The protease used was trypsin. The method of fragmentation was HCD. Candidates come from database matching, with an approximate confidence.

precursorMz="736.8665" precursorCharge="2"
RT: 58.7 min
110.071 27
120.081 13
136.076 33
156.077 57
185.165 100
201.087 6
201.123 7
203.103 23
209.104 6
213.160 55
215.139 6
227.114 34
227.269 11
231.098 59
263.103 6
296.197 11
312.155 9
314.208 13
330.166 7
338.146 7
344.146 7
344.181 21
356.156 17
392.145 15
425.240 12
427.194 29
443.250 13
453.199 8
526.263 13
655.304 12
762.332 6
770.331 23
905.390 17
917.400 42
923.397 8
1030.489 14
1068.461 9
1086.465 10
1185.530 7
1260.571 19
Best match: IVTEIFDEVAEAH (prob. 99%)
Modifications: none
Intensity explained: 86%
Backbone bonds with an ion: 11 of 12
Termini: one end was not made by the enzyme
Residues whose order the peaks leave open: I1-V2
Fragment annotation: y1 156.077 | y2 227.114 | y3 356.156 | y4 427.194 | y5 526.263 | y6 655.304 | y7 770.331 | y8 917.400 | y9 1030.489 | y11 1260.571 | b2 213.160 | b3 314.208 | b4 443.250 | y2-H2O 209.104 | y3-H2O 338.146 | b3-H2O 296.197 | b4-H2O 425.240 | a2 185.165 | internal AE 201.087 | internal VT 201.123 | internal TE-CO 203.103 | internal TE 231.098 | internal FD 263.103 | internal VTE-H2O 312.155 | internal VTE 330.166 | internal DEV 344.146 | internal TEI 344.181 | internal FDE 392.145 | imm H 110.071 | imm F 120.081